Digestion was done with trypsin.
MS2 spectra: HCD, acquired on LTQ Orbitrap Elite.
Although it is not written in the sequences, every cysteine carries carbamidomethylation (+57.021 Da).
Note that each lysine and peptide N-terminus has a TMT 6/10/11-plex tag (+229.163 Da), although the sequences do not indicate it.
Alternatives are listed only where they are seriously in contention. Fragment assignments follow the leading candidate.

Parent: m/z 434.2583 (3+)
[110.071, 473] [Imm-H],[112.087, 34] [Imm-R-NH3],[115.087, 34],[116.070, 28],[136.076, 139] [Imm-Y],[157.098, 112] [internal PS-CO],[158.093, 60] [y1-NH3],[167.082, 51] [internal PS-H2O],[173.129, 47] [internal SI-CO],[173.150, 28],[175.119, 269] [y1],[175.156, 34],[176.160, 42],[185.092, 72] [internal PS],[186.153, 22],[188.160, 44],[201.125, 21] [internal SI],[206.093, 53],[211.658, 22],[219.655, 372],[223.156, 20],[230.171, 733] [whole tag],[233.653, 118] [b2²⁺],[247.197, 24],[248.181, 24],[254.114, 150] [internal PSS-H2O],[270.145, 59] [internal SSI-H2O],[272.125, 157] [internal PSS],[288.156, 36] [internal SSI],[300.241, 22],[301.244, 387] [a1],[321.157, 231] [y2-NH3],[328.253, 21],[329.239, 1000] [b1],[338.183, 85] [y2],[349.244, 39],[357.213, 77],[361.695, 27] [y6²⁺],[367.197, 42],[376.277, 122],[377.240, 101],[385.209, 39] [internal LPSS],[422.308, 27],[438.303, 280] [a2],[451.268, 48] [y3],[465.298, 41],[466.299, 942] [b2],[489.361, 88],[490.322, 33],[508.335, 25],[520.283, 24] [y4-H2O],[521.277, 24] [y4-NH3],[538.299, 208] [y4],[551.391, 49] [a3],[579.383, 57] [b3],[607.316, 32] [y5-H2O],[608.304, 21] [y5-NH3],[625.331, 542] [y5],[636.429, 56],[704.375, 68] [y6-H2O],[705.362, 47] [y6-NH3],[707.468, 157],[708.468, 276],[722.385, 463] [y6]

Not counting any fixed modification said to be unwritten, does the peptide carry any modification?
No, none to report.

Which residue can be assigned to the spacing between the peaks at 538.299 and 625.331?
They sit 87.032 apart, and that matches serine (S) (residue mass 87.032).

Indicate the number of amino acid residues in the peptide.
Length: 9 residues.

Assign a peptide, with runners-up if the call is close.
1. VHLPSSIYR: 0.99

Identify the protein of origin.
Putative helicase MOV-10 (Mov10, P23249), residues 570 to 578.

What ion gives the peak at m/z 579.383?
Identity of m/z 579.383: b3 - the first 3 residues (VHL), charge 1+.

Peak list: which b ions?
b1, b2 and b3.

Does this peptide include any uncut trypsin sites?
It has none.